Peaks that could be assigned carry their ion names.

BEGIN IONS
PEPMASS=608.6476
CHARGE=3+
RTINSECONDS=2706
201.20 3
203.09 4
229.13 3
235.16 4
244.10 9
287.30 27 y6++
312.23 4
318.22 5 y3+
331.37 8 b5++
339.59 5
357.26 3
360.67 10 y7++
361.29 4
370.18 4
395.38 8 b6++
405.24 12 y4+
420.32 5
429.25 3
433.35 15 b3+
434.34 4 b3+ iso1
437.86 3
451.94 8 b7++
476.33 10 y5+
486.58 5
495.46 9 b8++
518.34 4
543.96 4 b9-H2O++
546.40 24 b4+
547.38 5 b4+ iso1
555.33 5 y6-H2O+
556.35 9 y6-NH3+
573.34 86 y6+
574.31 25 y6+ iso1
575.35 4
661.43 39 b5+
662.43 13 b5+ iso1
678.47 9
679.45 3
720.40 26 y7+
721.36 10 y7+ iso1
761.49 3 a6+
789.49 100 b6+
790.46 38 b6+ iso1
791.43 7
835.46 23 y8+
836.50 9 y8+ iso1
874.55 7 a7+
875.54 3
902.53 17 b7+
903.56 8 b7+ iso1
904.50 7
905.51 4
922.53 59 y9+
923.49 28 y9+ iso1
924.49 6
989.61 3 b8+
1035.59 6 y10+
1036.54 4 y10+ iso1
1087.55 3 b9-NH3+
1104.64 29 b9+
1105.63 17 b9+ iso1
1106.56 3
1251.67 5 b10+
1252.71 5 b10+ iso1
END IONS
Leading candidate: RYLLDQISDFPASNGK
Confidence: 0.99
PTMs: none | Calculated monoisotopic mass: 1822.9214 Da | Error: -0.2 ppm | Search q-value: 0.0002 | Stretches of unproven order: R1-L3, N14-K16

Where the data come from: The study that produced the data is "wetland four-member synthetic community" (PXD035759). Conditions of this sample: organism: Ruminiclostridium cellulolyticum + Desulfovibrio vulgaris + Methanospirillum hungatei + Methanosaeta concilii; strain: H10 + Hildenborough + JF-1 + GP6; material: cells (quad-culture cell pellet); medium: modified VM medium with 10 g/L cellulose. Digestion of the proteins employed trypsin. Fragmentation: HCD; instrument: LTQ Orbitrap Elite. Low-resolution MS/MS; allow 0.5 m/z on fragment masses.